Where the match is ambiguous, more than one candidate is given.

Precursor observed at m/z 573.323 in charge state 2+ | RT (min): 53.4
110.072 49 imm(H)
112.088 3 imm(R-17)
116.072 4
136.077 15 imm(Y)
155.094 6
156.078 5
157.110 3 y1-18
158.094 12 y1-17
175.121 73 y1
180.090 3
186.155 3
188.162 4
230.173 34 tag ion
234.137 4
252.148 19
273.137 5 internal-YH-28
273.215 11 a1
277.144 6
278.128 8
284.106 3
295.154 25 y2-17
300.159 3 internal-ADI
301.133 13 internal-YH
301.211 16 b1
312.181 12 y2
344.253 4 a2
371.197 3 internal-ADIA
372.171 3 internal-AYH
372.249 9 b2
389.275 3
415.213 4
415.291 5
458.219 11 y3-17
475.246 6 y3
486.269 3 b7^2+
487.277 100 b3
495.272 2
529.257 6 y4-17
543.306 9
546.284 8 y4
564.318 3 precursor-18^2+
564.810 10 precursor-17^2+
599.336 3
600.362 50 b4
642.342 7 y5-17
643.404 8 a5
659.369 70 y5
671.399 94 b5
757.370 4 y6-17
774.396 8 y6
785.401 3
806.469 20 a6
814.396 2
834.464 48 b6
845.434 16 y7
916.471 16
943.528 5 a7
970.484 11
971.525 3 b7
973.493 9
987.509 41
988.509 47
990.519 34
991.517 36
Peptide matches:
- (+229.16)-AADIAYHR, firm
Molecular formula: C48[13C]4H81N14[15N]O14
Calculated mass: 1144.6192 Da
Intensity explained: 73%
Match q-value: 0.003
From protein: Arginine--tRNA ligase (argS, B8FZ89)
Residues: 321-328
Protein's organism: Desulfitobacterium hafniense
Observed mass: 1144.631 Da
Peptide ends: one end was not made by the enzyme
Residues whose order the peaks leave open: none

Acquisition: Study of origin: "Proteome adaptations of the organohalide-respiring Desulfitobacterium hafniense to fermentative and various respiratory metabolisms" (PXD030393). Organism: Desulfitobacterium hafniense DCB-2. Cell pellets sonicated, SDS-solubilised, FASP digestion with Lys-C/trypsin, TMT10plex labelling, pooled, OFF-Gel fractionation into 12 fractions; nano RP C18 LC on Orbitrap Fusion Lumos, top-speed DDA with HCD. The sample: strain: DCB-2; material: cells; extract: OFF-Gel peptide fraction; fraction: 10. Cleavage enzyme: trypsin. For these measurements the instrument was Orbitrap Fusion Lumos and fragmentation was done by HCD.